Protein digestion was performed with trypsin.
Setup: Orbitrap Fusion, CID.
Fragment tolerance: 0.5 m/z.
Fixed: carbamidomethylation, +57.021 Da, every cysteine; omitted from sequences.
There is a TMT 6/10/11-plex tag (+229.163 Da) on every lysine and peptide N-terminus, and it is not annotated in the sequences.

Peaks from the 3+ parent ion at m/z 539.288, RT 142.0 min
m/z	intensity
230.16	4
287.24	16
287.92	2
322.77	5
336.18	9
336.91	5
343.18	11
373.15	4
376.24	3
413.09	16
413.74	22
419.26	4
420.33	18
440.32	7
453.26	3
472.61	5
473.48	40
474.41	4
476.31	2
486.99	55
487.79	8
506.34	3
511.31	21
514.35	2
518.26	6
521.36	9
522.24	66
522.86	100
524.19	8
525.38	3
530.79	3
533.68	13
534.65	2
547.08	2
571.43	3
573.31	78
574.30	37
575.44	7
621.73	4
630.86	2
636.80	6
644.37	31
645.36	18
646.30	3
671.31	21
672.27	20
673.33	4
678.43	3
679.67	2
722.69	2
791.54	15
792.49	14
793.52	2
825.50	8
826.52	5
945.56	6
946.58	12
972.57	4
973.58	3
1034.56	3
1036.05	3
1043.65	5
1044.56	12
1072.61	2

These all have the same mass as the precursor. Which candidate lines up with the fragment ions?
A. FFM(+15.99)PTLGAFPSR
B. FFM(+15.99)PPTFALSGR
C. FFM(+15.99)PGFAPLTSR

Pick C, FFM(+15.99)PGFAPLTSR. b and y ions matched to peaks: 6 for A, 6 for B and 14 for C.

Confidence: very strong
Fragment matches: y5²⁺ at 287.24 | y6²⁺ at 322.77 | b3²⁺ at 336.18 | y9²⁺ at 473.48 | y4 at 476.31 | b6²⁺ at 486.99 | b2-H2O at 506.34 | b7²⁺ at 522.24 | b2 at 524.19 | b2 isotope at 525.38 | p-H2O³⁺ at 533.68 | y5 at 573.31 | y5 isotope at 574.30 | y6 at 644.37 | b3 at 671.31 | y7 at 791.54 | b5 at 825.50 | b5 isotope at 826.52 | y9 at 945.56 | b6 at 972.57 | b7 at 1043.65